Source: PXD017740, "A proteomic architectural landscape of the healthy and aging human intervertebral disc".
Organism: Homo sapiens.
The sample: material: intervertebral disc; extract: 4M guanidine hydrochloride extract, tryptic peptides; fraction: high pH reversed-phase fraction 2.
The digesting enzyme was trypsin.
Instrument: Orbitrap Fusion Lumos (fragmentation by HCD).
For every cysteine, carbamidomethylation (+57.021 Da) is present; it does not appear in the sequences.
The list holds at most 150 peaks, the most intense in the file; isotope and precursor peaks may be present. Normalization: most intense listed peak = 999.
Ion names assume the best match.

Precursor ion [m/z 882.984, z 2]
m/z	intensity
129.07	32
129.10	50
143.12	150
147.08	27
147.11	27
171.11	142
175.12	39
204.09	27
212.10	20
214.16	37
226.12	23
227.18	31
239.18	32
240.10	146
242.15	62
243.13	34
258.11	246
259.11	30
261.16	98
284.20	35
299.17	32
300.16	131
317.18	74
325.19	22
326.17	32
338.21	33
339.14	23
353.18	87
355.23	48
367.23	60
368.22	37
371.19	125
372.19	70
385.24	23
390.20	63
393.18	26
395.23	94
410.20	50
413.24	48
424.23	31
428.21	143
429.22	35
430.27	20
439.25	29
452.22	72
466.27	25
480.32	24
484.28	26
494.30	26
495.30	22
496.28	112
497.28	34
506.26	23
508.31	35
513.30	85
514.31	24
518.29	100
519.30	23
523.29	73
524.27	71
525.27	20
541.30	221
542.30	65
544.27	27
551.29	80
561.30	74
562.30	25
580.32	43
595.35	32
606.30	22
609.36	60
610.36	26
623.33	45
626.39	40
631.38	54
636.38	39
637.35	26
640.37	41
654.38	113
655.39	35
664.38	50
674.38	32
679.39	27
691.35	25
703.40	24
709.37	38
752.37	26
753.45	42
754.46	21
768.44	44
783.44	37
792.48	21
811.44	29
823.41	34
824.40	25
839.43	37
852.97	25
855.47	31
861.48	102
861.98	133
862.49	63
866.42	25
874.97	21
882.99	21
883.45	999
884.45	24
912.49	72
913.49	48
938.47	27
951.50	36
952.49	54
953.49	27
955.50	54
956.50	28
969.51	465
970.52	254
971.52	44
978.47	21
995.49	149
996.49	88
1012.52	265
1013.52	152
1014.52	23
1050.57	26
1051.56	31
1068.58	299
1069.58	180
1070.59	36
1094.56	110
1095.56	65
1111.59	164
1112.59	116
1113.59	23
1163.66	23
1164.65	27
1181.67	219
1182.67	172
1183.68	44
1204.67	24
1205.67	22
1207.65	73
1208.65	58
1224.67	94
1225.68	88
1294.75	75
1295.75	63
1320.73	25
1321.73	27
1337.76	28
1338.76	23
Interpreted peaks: 147.11: y1 +K, 261.16: y2 +N, 390.20: y3 +E, 561.30: y4 +K[Carbamyl], 674.38: y5 +L, 811.44: y6 +H, 955.50: y8 +GS, 1012.52: y9 +G, 1111.59: y10 +V, 1224.67: y11 +L, 1337.76: y12 +L, 171.11: b2 +GL, 300.16: b3 +E, 428.21: b4 +Q, 541.30: b5 +L, 654.38: b6 +L, 753.45: b7 +V, 1204.67: b12, 129.10: y1-H2O, 372.19: y3-H2O, 544.27: y4-NH3, 938.47: y8-NH3, 995.49: y9-NH3, 1094.56: y10-NH3, 1207.65: y11-NH3, 1320.73: y12-NH3, 410.20: b4-H2O, 523.29: b5-H2O, 524.27: b5-NH3, 636.38: b6-H2O, 637.35: b6-NH3, 679.39: b13-H2O 2+, 143.12: a2, 513.30: a5, 626.39: a6, 339.14: GGSH internal, 353.18: LEQ-H2O internal, 355.23: QLL internal, 371.19: LEQ internal, 484.28: LEQL internal, 551.29: HLK[Carbamyl]E internal, 429.22: b4 13C, 514.31: a5 13C, 525.27: b5-NH3 13C, 542.30: b5 13C, 562.30: y4 13C, 655.39: b6 13C, 754.46: b7 13C, 956.50: y8 13C, 996.49: y9-NH3 13C, 1013.52: y9 13C, 1014.52: y9 13C2, 1095.56: y10-NH3 13C, 1112.59: y10 13C, 1113.59: y10 13C2, 1205.67: b12 13C, 1208.65: y11-NH3 13C, 1225.68: y11 13C, 1321.73: y12-NH3 13C, 1338.76: y12 13C
Leading candidate: GLEQLLVGGSHLK[Carbamyl]ENK, probability 0.90
Modifications: carbamylation on K13
Chemical formula: C76H129N23O25
Monoisotopic mass: 1763.9530 Da
Protein: Collagen alpha-1(VI) chain (COL6A1, P12109)
Protein positions: 136-151
Residues the ladder does not order: G1-L2, G9-S10